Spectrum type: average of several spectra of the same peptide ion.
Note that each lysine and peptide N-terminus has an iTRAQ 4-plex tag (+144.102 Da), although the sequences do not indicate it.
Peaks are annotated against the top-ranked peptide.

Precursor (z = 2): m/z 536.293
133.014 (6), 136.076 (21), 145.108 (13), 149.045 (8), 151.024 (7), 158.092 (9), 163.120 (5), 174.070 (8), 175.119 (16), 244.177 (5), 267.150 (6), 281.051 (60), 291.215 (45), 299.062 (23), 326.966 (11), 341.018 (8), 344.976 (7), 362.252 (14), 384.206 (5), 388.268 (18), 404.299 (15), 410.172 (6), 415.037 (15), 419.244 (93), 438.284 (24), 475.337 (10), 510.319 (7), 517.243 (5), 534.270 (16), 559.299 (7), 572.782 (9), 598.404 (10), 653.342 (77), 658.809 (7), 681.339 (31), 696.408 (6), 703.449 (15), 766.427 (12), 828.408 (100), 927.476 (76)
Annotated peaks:
* 828.408 = y6
* 419.244 = y3
* 653.342 = b4
* 681.339 = y5
* 175.119 = y1
* 534.270 = y4
* 145.108 = cleaved tag
* 766.427 = b5
* 158.092 = y1-NH3
* 510.319 = a3
* 410.172 = FFD internal
* 517.243 = y4-NH3
* 244.177 = b1
Best candidate: VFFDLMR
Certainty: 99%
Alternatives: none
Chemical formula: C48[13C]3H78N11[15N]O11S
Explained intensity: 47%
Bond coverage: 6 of 6
Order not fixed by the main ion series: none

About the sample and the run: The sample was obtained from Plasmodium falciparum. The data were collected using HCD fragmentation.